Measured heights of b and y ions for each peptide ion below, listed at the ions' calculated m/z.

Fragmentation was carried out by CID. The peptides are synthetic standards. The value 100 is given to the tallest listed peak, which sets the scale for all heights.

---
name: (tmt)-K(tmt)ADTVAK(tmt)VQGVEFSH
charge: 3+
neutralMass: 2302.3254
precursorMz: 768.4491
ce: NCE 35
m_z: [243.11, 387.25, 390.18, 437.77, 487.31, 519.22, 522.83, 587.43, 618.29, 630.35, 658.47, 665.87, 675.31, 701.46, 750.99, 773.49, 803.37, 815.02, 843.53, 858.96, 893.06, 902.44, 957.59, 973.61, 1031.12, 1044.65, 1074.64, 1330.73, 1530.85]
intensity: [4, 18, 6, 2, 4, 5, 3, 5, 3, 3, 4, 2, 10, 31, 28, 12, 3, 46, 21, 2, 40, 8, 72, 5, 64, 2, 100, 2, 3]
annotation: ["y2", "b3++", "y3", "b4++", "b5++", "y4", "b6++", "b1", "y5", "y9++", "b2", "y10++", "y6", "b7++", "b8++", "b3", "y7", "b9++", "b10++", "y14++", "b11++", "y8", "b12++", "b5", "b13++", "b6", "b14++", "y10", "y12"]

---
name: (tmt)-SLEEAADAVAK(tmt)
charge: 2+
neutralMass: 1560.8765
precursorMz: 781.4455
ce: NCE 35
m_z: [317.20, 376.28, 402.24, 430.29, 447.31, 502.28, 546.38, 559.33, 566.81, 617.42, 623.35, 688.37, 732.45, 759.41, 803.48, 830.45, 874.52, 945.47, 1003.56, 1016.51, 1115.58, 1132.60, 1186.62, 1245.69]
intensity: [5, 28, 3, 6, 36, 3, 21, 29, 6, 100, 12, 44, 35, 88, 19, 26, 31, 95, 24, 27, 32, 19, 15, 4]
annotation: ["b1", "y1", "y6++", "b2", "y2", "y8++", "y3", "b3", "y9++", "y4", "y10++", "b4", "y5", "b5", "y6", "b6", "y7", "b7", "y8", "b8", "b9", "y9", "b10", "y10"]

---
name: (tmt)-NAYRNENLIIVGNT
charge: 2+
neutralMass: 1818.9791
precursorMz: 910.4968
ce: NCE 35
m_z: [344.21, 415.25, 503.28, 546.28, 578.31, 602.82, 616.37, 621.84, 659.36, 703.38, 715.90, 734.41, 765.44, 793.95, 843.49, 848.46, 850.97, 977.50, 1086.58, 1091.54, 1204.63, 1242.68, 1317.71, 1405.74, 1430.80, 1476.78, 1529.86, 1586.89]
intensity: [2, 1, 4, 5, 4, 21, 2, 6, 48, 1, 100, 4, 100, 27, 5, 9, 70, 5, 7, 5, 10, 6, 26, 3, 16, 3, 4, 3]
annotation: ["b1", "b2", "y5", "b7++", "b3", "b8++", "y6", "y11++", "b9++", "y12++", "b10++", "b4", "b11++", "b12++", "y8", "b5", "b13++", "b6", "y10", "b7", "b8", "y11", "b9", "y12", "b10", "y13", "b11", "b12"]

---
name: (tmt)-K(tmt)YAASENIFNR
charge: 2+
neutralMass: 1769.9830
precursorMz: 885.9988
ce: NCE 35
m_z: [289.16, 436.23, 490.30, 549.31, 554.82, 587.43, 592.79, 611.85, 663.36, 668.39, 741.92, 750.49, 792.40, 798.94, 821.53, 879.43, 892.57, 950.47, 979.60, 1021.51, 1108.64, 1184.57, 1222.68, 1335.77, 1482.84, 1596.88]
intensity: [2, 8, 4, 11, 15, 56, 1, 100, 73, 55, 22, 30, 9, 42, 38, 12, 16, 25, 13, 40, 61, 84, 27, 27, 12, 39]
annotation: ["y2", "y3", "b5++", "y4", "b6++", "b1", "y10++", "b7++", "y5", "b8++", "b9++", "b2", "y6", "b10++", "b3", "y7", "b4", "y8", "b5", "y9", "b6", "y10", "b7", "b8", "b9", "b10"]

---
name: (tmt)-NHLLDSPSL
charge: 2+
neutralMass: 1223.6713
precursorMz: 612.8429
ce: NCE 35
m_z: [219.13, 316.19, 344.21, 354.22, 403.22, 411.74, 441.24, 455.25, 481.27, 503.78, 518.25, 547.30, 594.36, 631.33, 707.44, 744.41, 822.47, 881.47, 909.50]
intensity: [7, 65, 4, 4, 23, 15, 6, 34, 22, 32, 9, 100, 50, 6, 46, 6, 63, 4, 93]
annotation: ["y2", "y3", "b1", "b4++", "y4", "b5++", "y8++", "b6++", "b2", "b7++", "y5", "b8++", "b3", "y6", "b4", "y7", "b5", "y8", "b6"]

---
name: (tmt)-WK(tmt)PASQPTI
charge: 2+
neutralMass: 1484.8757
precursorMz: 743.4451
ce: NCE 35
m_z: [233.15, 330.20, 416.25, 458.26, 471.30, 514.82, 578.85, 627.37, 677.90, 713.38, 773.51, 941.60, 1028.63, 1070.64, 1156.69]
intensity: [1, 15, 6, 2, 9, 18, 100, 7, 53, 20, 33, 8, 10, 10, 54]
annotation: ["y2", "y3", "b1", "y4", "b4++", "b5++", "b6++", "b7++", "b8++", "y7", "b2", "b4", "b5", "y8", "b6"]

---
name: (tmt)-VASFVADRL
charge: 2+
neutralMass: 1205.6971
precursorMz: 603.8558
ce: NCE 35
m_z: [288.20, 329.24, 400.28, 403.23, 474.27, 487.31, 538.31, 573.34, 634.38, 720.40, 733.44, 804.48, 807.44, 878.47, 919.51]
intensity: [60, 24, 15, 2, 4, 12, 40, 9, 28, 7, 41, 23, 17, 47, 100]
annotation: ["y2", "b1", "b2", "y3", "y4", "b3", "b8++", "y5", "b4", "y6", "b5", "b6", "y7", "y8", "b7"]

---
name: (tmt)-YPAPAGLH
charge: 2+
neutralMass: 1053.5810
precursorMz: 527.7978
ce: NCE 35
m_z: [156.08, 269.16, 326.18, 393.23, 397.22, 490.29, 494.27, 561.32, 658.38, 662.36, 729.41, 786.43, 899.52]
intensity: [19, 4, 6, 23, 2, 2, 13, 22, 1, 14, 12, 25, 100]
annotation: ["y1", "y2", "y3", "b1", "y4", "b2", "y5", "b3", "b4", "y7", "b5", "b6", "b7"]

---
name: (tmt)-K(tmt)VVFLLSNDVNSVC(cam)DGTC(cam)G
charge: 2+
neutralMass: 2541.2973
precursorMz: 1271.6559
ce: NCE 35
m_z: [509.17, 587.43, 669.20, 686.50, 737.96, 768.27, 785.56, 787.49, 844.51, 855.30, 888.03, 932.63, 937.56, 969.34, 1017.58, 1045.72, 1068.41, 1075.09, 1103.60, 1154.12, 1158.80, 1183.44, 1234.14, 1245.83, 1359.88, 1384.51, 1474.90, 1497.59, 1573.97, 1610.68, 1688.01, 1757.75, 1775.05, 1856.82, 1874.12]
intensity: [1, 14, 14, 14, 21, 3, 21, 8, 11, 3, 16, 23, 4, 5, 13, 35, 4, 100, 11, 10, 45, 1, 9, 10, 11, 4, 34, 2, 24, 1, 15, 4, 7, 10, 13]
annotation: ["y5", "b1", "y6", "b2", "b9++", "y7", "b3", "b10++", "b11++", "y8", "b12++", "b4", "b13++", "y9", "b14++", "b5", "y10", "b15++", "b16++", "b17++", "b6", "y11", "b18++", "b7", "b8", "y13", "b9", "y14", "b10", "y15", "b11", "y16", "b12", "y17", "b13"]

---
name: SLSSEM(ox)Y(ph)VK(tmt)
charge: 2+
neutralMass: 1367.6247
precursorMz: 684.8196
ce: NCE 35
m_z: [288.16, 375.19, 376.28, 433.21, 475.34, 497.73, 504.23, 541.25, 584.76, 641.30, 651.27, 718.37, 865.41, 894.30, 993.36, 994.45, 1081.48, 1168.52]
intensity: [2, 4, 71, 21, 37, 10, 5, 30, 100, 10, 7, 29, 38, 10, 20, 11, 7, 4]
annotation: ["b3", "b4", "y1", "y4++", "y2", "y5++", "b5", "y6++", "y7++", "y8++", "b6", "y3", "y4", "b7", "b8", "y5", "y6", "y7"]

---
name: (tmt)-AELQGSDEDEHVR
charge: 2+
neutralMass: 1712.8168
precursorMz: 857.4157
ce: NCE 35
m_z: [301.21, 411.25, 430.25, 522.22, 540.29, 543.33, 642.79, 655.32, 671.39, 707.32, 720.83, 728.41, 770.36, 784.36, 815.45, 930.47, 986.42, 1043.44, 1059.52, 1171.50, 1174.54, 1284.58, 1303.59, 1440.64, 1539.71]
intensity: [13, 40, 47, 7, 100, 33, 7, 20, 33, 7, 27, 13, 20, 67, 33, 73, 13, 40, 13, 7, 87, 13, 20, 13, 13]
annotation: ["b1", "y3", "b2", "y9++", "y4", "b3", "y11++", "y5", "b4", "y12++", "b11++", "b5", "b12++", "y6", "b6", "b7", "y8", "y9", "b8", "y10", "b9", "y11", "b10", "b11", "b12"]